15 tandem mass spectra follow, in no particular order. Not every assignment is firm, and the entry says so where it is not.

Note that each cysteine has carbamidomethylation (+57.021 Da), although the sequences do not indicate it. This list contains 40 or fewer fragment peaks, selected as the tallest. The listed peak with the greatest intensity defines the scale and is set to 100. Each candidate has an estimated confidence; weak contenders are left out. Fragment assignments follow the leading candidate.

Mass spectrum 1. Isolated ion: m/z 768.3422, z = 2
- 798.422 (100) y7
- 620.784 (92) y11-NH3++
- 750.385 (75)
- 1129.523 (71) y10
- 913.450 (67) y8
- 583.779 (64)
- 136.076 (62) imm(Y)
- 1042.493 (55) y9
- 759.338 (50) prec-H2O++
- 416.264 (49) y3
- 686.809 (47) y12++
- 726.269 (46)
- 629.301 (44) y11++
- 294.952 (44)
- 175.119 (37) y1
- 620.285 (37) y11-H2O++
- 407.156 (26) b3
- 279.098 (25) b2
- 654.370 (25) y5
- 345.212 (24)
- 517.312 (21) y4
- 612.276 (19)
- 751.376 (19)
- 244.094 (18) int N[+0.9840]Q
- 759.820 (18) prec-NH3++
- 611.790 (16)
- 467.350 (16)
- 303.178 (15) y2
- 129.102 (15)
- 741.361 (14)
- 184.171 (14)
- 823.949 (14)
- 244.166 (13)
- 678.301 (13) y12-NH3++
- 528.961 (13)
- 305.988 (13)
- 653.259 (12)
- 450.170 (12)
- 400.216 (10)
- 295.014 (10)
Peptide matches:
1. YN[+0.9840]QSEDGSHTLQR (more likely than not)
2. YN[+0.9840]QSEDGSHTIQR (less likely)

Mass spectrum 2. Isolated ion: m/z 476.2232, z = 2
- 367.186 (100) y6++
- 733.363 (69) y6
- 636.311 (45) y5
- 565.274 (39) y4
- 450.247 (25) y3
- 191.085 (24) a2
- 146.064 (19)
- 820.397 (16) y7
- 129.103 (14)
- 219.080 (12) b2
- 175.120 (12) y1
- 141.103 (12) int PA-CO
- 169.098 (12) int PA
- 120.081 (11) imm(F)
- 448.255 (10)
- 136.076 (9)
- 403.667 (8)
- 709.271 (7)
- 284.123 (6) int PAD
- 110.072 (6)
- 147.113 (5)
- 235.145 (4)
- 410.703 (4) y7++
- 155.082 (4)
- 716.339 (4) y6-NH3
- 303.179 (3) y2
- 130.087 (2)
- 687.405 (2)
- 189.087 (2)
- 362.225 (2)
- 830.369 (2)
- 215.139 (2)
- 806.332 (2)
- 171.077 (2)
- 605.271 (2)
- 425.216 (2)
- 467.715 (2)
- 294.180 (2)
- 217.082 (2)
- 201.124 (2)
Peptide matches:
1. MSPADFQR (almost certain)
Mods: none
Theoretical neutral mass: 950.4280 Da
Residues the ladder does not order: none

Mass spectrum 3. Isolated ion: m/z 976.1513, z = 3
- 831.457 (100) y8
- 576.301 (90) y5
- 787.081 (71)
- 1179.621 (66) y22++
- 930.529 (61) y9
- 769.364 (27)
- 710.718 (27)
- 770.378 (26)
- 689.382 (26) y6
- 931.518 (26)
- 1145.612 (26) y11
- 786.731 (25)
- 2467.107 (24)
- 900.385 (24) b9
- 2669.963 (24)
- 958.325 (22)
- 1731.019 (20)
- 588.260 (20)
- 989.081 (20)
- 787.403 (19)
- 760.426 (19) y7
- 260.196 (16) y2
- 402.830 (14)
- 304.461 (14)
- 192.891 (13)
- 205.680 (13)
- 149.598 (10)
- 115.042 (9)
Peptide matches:
1. YSSSSGSLMPSLENLDLSQVAAISNDLK (highly likely)
Mods: none
Theoretical neutral mass: 2925.4277 Da
Residues the ladder does not order: Y1-G6, S7-M9, P10-L17, S18-Q19, S24-D26, L27-K28

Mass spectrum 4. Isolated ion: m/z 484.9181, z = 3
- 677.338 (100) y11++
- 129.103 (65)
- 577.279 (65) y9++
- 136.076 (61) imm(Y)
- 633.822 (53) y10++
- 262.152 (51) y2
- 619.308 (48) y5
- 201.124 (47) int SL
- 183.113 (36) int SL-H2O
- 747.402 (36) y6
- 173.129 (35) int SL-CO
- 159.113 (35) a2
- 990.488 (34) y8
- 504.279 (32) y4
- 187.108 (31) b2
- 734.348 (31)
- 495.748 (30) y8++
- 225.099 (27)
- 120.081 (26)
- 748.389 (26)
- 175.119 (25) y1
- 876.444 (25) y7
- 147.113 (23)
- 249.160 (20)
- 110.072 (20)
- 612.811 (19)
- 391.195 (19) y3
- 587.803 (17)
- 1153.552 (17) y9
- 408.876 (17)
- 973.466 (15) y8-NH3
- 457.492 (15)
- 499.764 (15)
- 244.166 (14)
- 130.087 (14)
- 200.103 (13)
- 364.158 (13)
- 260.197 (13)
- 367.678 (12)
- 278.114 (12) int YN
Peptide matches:
1. VSLYNEKDIESR (almost certain)
Mods: none
Theoretical neutral mass: 1451.7256 Da
Residues the ladder does not order: none

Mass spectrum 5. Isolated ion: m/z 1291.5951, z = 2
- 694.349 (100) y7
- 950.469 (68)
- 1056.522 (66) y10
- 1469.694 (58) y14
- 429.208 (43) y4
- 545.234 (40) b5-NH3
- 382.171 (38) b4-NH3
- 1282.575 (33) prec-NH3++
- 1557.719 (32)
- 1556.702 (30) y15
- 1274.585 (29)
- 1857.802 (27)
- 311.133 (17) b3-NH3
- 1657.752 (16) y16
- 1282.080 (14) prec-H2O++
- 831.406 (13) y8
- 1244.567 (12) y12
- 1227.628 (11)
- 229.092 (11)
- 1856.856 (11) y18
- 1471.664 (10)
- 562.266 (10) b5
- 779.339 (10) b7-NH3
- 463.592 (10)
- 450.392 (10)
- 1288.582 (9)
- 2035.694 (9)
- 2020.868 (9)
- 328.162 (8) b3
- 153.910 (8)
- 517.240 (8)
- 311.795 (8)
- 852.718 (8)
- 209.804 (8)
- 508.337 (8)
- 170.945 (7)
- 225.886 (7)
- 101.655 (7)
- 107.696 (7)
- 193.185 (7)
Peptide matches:
1. QQAAYYAQTSPQGMPQHPPAPQGQ via the M+1 peak (highly likely)
Mods: none
Theoretical neutral mass: 2580.1816 Da
Residues the ladder does not order: Q1-A3, A4-Y5, A7-Q8, P11-Q12, G13-M14, P15-Q16, P18-A20, P21-Q24

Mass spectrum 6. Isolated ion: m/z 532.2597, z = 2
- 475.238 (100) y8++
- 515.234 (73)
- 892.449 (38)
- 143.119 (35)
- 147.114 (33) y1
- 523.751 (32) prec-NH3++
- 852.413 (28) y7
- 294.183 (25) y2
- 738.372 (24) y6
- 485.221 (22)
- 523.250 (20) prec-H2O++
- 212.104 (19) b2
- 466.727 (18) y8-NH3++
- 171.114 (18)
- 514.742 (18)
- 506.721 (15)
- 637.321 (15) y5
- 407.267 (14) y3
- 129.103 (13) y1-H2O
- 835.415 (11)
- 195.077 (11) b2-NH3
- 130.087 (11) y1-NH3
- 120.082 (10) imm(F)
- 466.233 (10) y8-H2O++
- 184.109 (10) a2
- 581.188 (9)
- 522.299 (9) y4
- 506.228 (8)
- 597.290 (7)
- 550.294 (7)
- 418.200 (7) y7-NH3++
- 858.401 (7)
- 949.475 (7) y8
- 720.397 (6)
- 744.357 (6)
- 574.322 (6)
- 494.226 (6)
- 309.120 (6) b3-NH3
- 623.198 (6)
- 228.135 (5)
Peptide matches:
1. NPNTDDLFK (almost certain)
Mods: none
Theoretical neutral mass: 1062.4982 Da
Residues the ladder does not order: none

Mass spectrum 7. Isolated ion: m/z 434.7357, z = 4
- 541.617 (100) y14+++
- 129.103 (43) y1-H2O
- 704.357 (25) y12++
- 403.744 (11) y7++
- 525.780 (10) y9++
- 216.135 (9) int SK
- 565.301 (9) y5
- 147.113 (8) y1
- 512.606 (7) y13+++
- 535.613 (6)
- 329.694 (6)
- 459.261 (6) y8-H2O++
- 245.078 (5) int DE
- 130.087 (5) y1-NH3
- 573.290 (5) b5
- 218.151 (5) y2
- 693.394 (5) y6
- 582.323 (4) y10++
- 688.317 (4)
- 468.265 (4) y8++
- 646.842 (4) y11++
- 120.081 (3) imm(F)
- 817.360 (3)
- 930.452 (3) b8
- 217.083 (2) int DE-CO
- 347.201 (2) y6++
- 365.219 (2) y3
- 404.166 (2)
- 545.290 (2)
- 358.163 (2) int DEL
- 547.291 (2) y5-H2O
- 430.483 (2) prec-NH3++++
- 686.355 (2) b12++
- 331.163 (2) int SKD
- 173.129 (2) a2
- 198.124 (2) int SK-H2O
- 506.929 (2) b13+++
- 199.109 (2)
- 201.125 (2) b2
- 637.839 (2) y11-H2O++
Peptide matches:
1. ISKDELDELKEAFAK (almost certain)
Mods: none
Theoretical neutral mass: 1734.9040 Da
Residues the ladder does not order: E11-A12

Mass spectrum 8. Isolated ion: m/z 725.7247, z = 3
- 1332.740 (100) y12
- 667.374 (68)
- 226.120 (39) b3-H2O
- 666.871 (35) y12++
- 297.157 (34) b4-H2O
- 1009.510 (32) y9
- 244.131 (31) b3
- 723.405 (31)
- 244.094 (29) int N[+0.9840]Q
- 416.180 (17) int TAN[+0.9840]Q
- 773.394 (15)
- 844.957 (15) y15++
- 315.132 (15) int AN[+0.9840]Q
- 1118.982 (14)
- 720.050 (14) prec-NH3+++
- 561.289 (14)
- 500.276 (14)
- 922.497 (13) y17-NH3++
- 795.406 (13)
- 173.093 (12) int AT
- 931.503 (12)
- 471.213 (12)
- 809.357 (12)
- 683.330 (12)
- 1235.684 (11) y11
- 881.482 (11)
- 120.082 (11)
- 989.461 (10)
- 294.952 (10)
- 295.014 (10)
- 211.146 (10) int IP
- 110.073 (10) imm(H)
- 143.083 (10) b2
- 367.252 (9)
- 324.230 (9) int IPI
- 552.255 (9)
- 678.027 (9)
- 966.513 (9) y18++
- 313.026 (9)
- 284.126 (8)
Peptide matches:
1. AATATAN[+0.9840]QIPIISAEHLTSHK (about even)
2. AATATANQ[+0.9840]IPIISAEHLTSHK (less likely)
Too few site-determining ions to place the modification firmly.

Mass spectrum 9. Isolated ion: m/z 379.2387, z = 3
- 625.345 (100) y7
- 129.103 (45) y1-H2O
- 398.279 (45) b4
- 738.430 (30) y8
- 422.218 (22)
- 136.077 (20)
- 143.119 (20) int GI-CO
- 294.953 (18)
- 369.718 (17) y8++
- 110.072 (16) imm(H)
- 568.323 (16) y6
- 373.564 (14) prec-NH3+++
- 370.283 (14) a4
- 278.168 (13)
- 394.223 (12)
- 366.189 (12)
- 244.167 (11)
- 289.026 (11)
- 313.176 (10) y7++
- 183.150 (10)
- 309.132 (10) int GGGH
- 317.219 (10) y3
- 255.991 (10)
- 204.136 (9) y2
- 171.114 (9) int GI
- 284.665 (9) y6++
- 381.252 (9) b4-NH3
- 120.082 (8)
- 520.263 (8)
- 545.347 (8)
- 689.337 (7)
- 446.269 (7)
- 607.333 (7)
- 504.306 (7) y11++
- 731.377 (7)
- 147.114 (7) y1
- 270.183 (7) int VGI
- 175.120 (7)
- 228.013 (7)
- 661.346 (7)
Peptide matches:
1. KVGIIGGGHLGK (almost certain)
Mods: none
Theoretical neutral mass: 1134.6873 Da
Residues the ladder does not order: V2-I4, G7-H9

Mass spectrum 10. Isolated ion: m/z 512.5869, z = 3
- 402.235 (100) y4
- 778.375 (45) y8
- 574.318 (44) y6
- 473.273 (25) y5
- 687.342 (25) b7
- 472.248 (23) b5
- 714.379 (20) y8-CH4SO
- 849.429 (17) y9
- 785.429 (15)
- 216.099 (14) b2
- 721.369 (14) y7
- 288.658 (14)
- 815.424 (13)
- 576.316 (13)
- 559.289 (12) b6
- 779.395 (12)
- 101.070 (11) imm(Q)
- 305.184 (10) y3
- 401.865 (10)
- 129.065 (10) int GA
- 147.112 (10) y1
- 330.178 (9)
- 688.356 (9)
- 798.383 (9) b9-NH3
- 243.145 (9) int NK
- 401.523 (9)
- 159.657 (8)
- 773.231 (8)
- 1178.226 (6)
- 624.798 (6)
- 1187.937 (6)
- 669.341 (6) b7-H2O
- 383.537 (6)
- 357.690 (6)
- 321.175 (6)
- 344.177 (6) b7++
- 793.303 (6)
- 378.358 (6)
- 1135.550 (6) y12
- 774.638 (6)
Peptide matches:
1. TNKGASQAGM[+15.9949]TAPGTK (almost certain)
Mods: oxidation on M10
Theoretical neutral mass: 1534.7410 Da
Residues the ladder does not order: T1-N2, K3-G4, G14-T15

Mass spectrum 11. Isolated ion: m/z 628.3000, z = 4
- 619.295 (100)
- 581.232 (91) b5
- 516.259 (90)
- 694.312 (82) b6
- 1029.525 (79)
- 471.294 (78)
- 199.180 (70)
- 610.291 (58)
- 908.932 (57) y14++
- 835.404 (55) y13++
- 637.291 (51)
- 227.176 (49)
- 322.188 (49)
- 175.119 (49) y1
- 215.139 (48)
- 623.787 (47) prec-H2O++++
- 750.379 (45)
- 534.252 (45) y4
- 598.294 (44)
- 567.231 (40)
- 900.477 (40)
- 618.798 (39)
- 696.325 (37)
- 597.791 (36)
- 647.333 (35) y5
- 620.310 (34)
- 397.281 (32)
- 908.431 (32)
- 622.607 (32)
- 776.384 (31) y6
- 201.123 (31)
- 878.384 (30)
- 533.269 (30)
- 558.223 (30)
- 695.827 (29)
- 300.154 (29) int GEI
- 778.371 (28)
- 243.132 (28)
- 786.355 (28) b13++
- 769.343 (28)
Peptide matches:
1. HQEGEIFDTEKEKYEITEQ[+0.9840]R (highly likely)
Mods: deamidation on Q19
Theoretical neutral mass: 2509.1609 Da
Residues the ladder does not order: H1-E5, D8-K13, T17-Q19

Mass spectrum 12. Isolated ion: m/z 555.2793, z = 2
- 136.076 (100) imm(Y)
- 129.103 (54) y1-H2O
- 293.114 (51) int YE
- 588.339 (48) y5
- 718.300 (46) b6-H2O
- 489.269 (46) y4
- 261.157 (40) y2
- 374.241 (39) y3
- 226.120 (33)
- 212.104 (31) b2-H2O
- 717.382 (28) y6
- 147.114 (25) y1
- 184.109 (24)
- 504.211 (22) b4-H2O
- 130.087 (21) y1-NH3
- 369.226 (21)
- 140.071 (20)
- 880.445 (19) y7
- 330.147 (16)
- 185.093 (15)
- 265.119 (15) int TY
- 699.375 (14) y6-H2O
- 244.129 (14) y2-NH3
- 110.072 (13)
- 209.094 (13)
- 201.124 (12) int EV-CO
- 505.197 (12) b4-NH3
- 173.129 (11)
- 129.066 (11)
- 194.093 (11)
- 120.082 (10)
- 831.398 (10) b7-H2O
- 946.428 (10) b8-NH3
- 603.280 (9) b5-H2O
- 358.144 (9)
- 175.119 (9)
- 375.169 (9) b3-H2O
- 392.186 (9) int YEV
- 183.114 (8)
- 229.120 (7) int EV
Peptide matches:
1. QTYEVDLNK (almost certain)
Mods: none
Theoretical neutral mass: 1108.5401 Da
Residues the ladder does not order: Q1-T2

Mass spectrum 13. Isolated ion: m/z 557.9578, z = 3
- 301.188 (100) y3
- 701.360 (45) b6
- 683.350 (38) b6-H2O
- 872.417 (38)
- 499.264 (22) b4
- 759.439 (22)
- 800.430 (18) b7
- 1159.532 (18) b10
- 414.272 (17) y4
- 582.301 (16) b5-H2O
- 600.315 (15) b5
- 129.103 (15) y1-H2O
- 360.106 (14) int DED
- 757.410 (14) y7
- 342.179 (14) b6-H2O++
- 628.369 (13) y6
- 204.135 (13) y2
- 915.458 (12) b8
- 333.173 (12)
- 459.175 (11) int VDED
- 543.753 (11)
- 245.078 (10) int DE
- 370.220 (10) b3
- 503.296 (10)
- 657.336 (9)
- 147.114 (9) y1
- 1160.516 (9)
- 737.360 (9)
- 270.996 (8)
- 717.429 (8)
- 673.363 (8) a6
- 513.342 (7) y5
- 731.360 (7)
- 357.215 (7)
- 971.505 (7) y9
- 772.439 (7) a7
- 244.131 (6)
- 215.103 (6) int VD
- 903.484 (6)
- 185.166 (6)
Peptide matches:
1. RNVETTVDEDVLPGK (almost certain)
Mods: none
Theoretical neutral mass: 1670.8475 Da
Residues the ladder does not order: R1-V3

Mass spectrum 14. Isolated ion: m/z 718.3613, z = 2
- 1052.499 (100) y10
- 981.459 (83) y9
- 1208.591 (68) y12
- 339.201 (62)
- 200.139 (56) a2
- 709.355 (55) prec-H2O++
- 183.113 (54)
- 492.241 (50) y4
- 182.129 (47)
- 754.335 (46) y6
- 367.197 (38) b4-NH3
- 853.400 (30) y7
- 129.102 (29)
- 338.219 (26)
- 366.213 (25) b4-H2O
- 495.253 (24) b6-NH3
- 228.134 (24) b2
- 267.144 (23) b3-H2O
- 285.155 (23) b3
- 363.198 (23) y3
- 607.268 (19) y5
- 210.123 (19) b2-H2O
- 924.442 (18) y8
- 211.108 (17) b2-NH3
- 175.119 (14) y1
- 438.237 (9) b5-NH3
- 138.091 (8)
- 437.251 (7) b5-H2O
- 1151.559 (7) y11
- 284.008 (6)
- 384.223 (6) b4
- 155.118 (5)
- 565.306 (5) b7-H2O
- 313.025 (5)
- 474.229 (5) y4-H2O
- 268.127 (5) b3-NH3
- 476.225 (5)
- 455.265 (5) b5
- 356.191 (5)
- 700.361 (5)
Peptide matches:
1. QVGVAGAVFDESTR (almost certain)
Mods: none
Theoretical neutral mass: 1434.7103 Da
Residues the ladder does not order: Q1-V2, S12-T13

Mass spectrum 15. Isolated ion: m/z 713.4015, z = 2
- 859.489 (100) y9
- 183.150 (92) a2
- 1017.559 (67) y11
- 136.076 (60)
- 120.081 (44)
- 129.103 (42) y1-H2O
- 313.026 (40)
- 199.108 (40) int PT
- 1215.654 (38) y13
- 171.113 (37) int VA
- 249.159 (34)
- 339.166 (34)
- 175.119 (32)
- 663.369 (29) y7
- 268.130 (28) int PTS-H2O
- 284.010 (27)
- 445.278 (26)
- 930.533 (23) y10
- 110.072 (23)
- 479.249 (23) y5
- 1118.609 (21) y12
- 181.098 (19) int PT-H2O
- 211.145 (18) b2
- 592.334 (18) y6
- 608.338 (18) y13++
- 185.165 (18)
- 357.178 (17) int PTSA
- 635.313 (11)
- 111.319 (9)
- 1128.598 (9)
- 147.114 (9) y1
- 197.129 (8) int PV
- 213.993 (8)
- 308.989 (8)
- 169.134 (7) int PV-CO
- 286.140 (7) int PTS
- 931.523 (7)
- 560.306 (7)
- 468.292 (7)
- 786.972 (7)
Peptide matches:
1. PIPTSAPVALSSTGK (almost certain)
Mods: none
Theoretical neutral mass: 1424.7875 Da
Residues the ladder does not order: P1-I2, P7-V8, S11-G14

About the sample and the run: The sample originates from Homo sapiens. The technique used to fragment the peptides was HCD.